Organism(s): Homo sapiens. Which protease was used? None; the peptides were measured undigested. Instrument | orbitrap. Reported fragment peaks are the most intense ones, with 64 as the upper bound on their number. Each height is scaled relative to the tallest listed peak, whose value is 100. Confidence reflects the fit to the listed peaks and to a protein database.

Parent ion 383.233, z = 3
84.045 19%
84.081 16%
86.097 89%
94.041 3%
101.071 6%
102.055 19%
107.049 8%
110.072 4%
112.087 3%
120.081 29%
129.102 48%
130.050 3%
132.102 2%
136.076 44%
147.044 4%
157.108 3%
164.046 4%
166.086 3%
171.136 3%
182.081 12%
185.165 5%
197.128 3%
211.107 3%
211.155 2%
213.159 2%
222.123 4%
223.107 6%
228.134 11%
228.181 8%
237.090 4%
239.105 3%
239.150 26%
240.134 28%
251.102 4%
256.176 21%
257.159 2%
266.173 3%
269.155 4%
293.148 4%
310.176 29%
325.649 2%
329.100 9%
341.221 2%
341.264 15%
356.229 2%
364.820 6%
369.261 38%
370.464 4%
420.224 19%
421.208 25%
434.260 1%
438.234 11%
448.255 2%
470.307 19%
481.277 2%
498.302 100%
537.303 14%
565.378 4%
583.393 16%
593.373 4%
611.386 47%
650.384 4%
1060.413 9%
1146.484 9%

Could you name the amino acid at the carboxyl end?
Tyrosine (Y).

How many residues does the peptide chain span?
A total of 9 residues.

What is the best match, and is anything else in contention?
RVIELVQKY
Est. probability: 0.99

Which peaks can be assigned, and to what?
84.05 [imm. E-H2O], 84.08 [imm. K-NH3], 86.10 [imm. L/I], 101.07 [imm. Q], 102.06 [imm. E], 112.09 [imm. R-NH3], 120.08 [b2-NH3^2+], 136.08 [imm. Y], 182.08 [y1], 185.17 [internal-VI-CO], 211.11 [y3-NH3^2+], 213.16 [internal-VI], 228.13 [internal-VQ], 228.18 [a2], 239.15 [b2-NH3], 256.18 [b2], 257.16 [internal-QK], 269.16 [y4^2+], 293.15 [y2-NH3], 310.18 [y2], 341.26 [a3], 356.23 [internal-VQK], 369.26 [b3], 420.22 [y3-H2O], 421.21 [y3-NH3], 438.23 [y3], 470.31 [a4], 481.28 [b4-NH3], 498.30 [b4], 537.30 [y4], 583.39 [a5], 593.37 [b5-H2O], 611.39 [b5], 650.38 [y5]

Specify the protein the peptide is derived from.
Transcriptional activator Myb (MYB, P10242), residues 102 to 110 (not unique: other genes encoding it, 1).

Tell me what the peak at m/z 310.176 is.
The ion at m/z 310.176 is y2, corresponding to the last 2 residues (KY), charge 1+.